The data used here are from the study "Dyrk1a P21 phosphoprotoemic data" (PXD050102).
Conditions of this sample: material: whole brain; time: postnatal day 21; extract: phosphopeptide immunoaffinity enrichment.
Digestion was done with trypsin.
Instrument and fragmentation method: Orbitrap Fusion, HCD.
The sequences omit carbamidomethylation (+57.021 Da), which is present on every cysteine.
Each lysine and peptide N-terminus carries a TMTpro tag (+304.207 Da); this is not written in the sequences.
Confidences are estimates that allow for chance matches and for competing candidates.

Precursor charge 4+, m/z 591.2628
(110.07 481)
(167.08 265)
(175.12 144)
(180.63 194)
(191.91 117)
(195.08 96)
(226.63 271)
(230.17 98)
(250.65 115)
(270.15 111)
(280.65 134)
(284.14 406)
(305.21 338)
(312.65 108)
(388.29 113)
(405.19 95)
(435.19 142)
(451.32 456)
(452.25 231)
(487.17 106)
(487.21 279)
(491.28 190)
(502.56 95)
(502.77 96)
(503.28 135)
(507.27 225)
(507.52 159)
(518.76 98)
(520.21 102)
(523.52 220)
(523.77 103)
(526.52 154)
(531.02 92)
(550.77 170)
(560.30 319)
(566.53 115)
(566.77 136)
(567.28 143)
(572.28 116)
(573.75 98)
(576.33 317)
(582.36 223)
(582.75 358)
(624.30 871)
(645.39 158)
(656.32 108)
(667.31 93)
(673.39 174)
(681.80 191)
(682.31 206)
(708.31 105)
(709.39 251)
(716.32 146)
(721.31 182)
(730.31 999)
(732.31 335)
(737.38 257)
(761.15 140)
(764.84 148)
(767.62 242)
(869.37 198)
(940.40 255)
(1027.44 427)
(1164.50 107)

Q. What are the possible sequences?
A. M(ox)NGLPS(ph)PTHSAHCSFYR, almost certain, 98%

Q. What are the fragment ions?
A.
110.07 → imm(H)
175.12 → y1
305.21 → tag ion
435.19 → y6^2+
452.25 → b1
566.77 → precursor-H3PO4^4+
572.28 → y4
573.75 → y9-H2O^2+
582.75 → y9^2+
681.80 → y11^2+
682.31 → y11^2+ isotope
716.32 → y12-H3PO4^2+
732.31 → y5
764.84 → y13-H3PO4^2+
869.37 → y6
940.40 → y7
1027.44 → y8
1164.50 → y9

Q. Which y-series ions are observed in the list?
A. y1, y4, y5, y6, y7, y8, y9 and y11.

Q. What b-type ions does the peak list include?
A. b1.

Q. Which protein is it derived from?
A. Neuronal migration protein doublecortin (Dcx, O88809), residues 23 to 39.

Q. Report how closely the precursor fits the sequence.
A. Calculation gives m/z 591.2662, hence an error of -5.7 ppm.